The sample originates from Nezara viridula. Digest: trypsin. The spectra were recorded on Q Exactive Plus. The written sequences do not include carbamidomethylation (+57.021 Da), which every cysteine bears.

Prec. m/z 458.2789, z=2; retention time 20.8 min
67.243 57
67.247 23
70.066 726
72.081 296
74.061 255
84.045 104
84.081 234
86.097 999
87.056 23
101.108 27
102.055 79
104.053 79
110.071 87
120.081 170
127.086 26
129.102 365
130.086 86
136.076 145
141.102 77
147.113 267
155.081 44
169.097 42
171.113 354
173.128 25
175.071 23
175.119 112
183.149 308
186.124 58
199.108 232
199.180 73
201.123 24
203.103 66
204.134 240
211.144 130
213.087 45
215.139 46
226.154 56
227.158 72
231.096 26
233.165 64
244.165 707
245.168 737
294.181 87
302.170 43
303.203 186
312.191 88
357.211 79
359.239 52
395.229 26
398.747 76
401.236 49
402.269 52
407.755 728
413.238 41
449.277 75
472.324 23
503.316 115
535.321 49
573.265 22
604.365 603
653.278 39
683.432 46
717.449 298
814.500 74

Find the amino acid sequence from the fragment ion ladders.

The neutral mass is 914.543 Da for the 2+ precursor at m/z 458.2789.

y series read C-terminus first; origin at water plus a proton (19.018):
y1 147.113: +128.095 = K
y2 204.134: +57.021 = G
y3 303.203: +99.069 = V
y4 402.269: +99.066 = V
y5 503.316: +101.047 = T
y6 604.365: +101.049 = T
y7 717.449: +113.084 = L/I
y8 814.500: +97.051 = P
Interval from the last y ion to the full peptide (MH+): 101.05 = T

Start at 1.007 (a proton) and follow the b series from the N-terminus:
b2 199.108: +198.101 = a gap consistent with P + T
b3 312.191: +113.083 = L/I
b4 413.238: +101.047 = T

The peptide matched here is TPITTVVGK; its mass is calculated as 914.544 Da. The mass differences alone cannot distinguish L from I.

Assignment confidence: confident, 99%
Labelled peaks: 70.066 immonium P; 72.081 immonium V; 74.061 a1; 84.081 immonium K-NH3; 86.097 immonium L/I; 101.108 immonium K; 129.102 y1-H2O; 130.086 y1-NH3; 147.113 y1; 171.113 a2; 173.128 internal TV-CO; 183.149 internal PI-CO; 186.124 y2-H2O; 199.108 b2; 201.123 internal TV; 203.103 internal TT; 204.134 y2; 211.144 internal PI; 215.139 internal IT; 294.181 b3-H2O; 302.170 internal TTV; 303.203 y3; 312.191 b3; 357.211 internal TVVG; 395.229 b4-H2O; 398.747 y8-H2O++; 401.236 internal TTVV; 402.269 y4; 407.755 y8++; 413.238 b4; 449.277 precursor-H2O++; 503.316 y5; 604.365 y6; 717.449 y7; 814.500 y8